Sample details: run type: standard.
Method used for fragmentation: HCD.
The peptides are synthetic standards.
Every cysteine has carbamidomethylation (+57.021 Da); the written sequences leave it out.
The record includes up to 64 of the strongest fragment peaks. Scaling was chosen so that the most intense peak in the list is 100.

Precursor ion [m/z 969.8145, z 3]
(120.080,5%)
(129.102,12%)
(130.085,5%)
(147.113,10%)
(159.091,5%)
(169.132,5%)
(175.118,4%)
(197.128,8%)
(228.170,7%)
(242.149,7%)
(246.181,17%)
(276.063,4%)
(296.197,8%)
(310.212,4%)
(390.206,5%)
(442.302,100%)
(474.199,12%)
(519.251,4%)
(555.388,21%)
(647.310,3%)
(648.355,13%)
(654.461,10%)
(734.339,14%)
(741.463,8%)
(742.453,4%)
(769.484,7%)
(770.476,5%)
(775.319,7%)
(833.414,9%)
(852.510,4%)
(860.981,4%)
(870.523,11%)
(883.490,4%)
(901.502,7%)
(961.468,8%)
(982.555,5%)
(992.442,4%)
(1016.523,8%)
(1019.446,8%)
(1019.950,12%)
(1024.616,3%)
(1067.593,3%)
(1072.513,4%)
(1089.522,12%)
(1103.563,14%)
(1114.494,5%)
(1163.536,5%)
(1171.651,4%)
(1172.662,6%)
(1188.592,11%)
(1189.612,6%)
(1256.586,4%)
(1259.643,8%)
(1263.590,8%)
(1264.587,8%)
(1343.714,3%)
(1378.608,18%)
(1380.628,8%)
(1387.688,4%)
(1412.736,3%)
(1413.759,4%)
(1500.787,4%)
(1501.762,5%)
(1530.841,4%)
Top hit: VKLTLVDTPGFGDSVDCSDCWLPVVK
Posterior probability: 99%
Modifications: only the fixed ones; Measured neutral mass: 2906.422 Da; Order not fixed by the main ion series: V1-K2, L3-T4, P9-G10, G12-D13, S14-V15, W21-V24
Peak labels: y1 (147.113), y2 (246.181), y6 (741.463), y7 (901.502), y8 (1016.523), y9 (1103.563), y10 (1263.590), y11 (1378.608), y18++ (1019.446), b2 (228.170), b4 (442.302), b5 (555.388), b6 (654.461), b7 (769.484), b8 (870.523), b10 (1024.616), b11 (1171.651), b13 (1343.714), y1-H2O (129.102), y1-NH3 (130.085), b8-H2O (852.510), b14-H2O (1412.736), PV-CO internal (169.132), PV internal (197.128), DC internal (276.063), PVV internal (296.197), LPV internal (310.212), PGFGD internal (474.199), Imm-F (120.080), Imm-W (159.091), y18++ iso1 (1019.950), y10 iso1 (1264.587)
Probable co-eluting peptide: LQNASKQIVQNAILQAVQQVSQESQR [z=3] - y1 (175.118), b2 (242.149), y3 (390.206), y4 (519.251), y5 (647.310), y6 (734.339), y7 (833.414), y8 (961.468), y9 (1089.522), y10 (1188.592), y12 (1387.688)